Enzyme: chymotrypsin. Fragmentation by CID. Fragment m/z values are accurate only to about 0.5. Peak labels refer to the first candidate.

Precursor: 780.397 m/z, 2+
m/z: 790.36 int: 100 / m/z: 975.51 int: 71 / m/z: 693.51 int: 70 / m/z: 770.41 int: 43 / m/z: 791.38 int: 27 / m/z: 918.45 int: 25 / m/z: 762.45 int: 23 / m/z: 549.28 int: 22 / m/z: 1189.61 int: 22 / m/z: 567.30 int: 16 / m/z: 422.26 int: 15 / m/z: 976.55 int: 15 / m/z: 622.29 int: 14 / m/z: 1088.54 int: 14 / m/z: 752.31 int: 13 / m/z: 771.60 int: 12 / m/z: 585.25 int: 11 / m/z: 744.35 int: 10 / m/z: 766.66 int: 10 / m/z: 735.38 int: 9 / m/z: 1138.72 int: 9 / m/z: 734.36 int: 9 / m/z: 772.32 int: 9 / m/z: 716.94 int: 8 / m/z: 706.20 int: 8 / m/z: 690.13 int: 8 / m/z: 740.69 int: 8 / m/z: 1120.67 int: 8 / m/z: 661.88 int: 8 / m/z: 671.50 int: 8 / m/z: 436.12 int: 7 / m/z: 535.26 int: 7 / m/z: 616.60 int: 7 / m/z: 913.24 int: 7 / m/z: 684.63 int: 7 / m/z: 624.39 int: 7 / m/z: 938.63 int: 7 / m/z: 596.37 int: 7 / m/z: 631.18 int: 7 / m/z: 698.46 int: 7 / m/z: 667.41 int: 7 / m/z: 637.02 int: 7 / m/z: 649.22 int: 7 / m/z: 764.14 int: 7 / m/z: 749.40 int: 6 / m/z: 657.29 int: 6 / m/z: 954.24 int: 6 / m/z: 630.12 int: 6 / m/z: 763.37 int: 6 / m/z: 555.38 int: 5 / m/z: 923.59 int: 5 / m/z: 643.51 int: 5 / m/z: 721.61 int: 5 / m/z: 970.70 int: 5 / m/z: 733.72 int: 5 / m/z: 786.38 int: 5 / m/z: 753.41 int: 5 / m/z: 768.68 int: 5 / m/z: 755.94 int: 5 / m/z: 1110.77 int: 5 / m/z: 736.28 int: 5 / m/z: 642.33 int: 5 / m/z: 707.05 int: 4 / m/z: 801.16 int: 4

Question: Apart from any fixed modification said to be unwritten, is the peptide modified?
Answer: Yes, this peptide has carbamidomethylation on C14.

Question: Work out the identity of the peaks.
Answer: y3 at 422.26; y4 at 535.26; b6-H2O at 567.30; b6 at 585.25; y5 at 622.29; b7-H2O at 624.39; b7 at 642.33; y13 2+ or y6 at 693.51; b8-H2O at 752.31; b8 at 770.41; y7 at 790.36; y7 isotope at 791.38; y8 at 918.45; b10 at 938.63; y9 at 975.51; y9 isotope at 976.55; y10 at 1088.54; b12-H2O at 1120.67; b12 at 1138.72; y11 at 1189.61

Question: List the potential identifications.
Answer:
1. SSPVTLGQPASISC(+57.02)R (99%)